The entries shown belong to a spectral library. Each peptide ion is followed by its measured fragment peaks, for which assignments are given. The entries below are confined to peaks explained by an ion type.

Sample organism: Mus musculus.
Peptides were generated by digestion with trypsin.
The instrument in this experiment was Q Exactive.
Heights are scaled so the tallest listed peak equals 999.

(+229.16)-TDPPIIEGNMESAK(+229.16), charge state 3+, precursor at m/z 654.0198
753.434 / 999 b5
534.345 / 986 y3
446.245 / 837 b2
663.388 / 674 y4
376.276 / 485 y1
447.313 / 405 y2
866.519 / 349 b6
543.298 / 298 b3
230.170 / 255 tag ion
243.134 / 174 int IE
794.429 / 137 y5
725.440 / 128 a5
995.560 / 117 b7
283.104 / 117 int EGN-H2O
965.492 / 106 y7
645.377 / 103 y4-H2O
301.115 / 99 int EGN
104.053 / 96 immonium M
1166.624 / 73 b9
1052.584 / 70 b8
261.090 / 69 int ME
300.155 / 67 int IEG
102.055 / 65 immonium E
172.072 / 65 int GN
948.470 / 65 y7-NH3
908.468 / 56 y6
1077.514 / 45 y8-NH3
ID confidence: 99%

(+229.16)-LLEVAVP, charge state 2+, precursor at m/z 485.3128
755.487 / 999 b5
116.071 / 858 y1
684.450 / 641 b4
585.381 / 451 b3
230.171 / 135 tag ion
854.555 / 119 b6
343.255 / 113 b1
456.339 / 99 b2
656.451 / 56 a4
215.140 / 52 y2
727.490 / 47 a5
102.055 / 38 immonium E
315.259 / 31 a1
557.384 / 24 a3
ID confidence: 99%

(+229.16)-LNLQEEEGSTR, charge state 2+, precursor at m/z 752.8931
230.170 / 999 tag ion
420.220 / 638 y4
744.385 / 580 prec-NH3++
343.255 / 543 b1
175.119 / 496 y1
1162.534 / 494 y10
956.528 / 460 b6
457.298 / 330 b2
827.484 / 324 b5
549.262 / 311 y5
315.259 / 311 a1
743.896 / 310 prec-H2O++
1085.567 / 294 b7
698.441 / 252 b4
570.381 / 233 b3
678.307 / 217 y6
259.140 / 181 y2-NH3
158.093 / 152 y1-NH3
1048.488 / 135 y9
935.411 / 109 y8
542.386 / 108 a3
807.355 / 94 y7
ID confidence: 99%

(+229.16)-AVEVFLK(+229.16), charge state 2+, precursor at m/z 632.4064
230.170 / 999 tag ion
376.277 / 505 y1
301.207 / 420 b1
529.327 / 293 b3
636.433 / 292 y3
400.278 / 274 b2
628.392 / 239 b4
735.504 / 211 y4
888.556 / 195 b6
775.466 / 182 b5
864.550 / 177 y5
273.214 / 161 a1
489.364 / 158 y2
372.281 / 131 a2
623.409 / 125 prec-H2O++
ID confidence: 99%

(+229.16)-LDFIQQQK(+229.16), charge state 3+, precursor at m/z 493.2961
605.350 / 999 b3
458.282 / 586 b2
376.276 / 563 y1
718.435 / 375 b4
504.335 / 353 y2
632.393 / 238 y3
230.170 / 220 tag ion
101.071 / 188 immonium Q
743.427 / 153 y4-NH3
615.367 / 147 y3-NH3
577.354 / 133 a3
120.081 / 127 immonium F
487.309 / 118 y2-NH3
846.494 / 113 b5
690.439 / 86 a4
343.255 / 52 b1
244.157 / 43 y2-NH3++
760.447 / 39 y4
257.124 / 38 int QQ
614.381 / 36 y3-H2O
ID confidence: 99%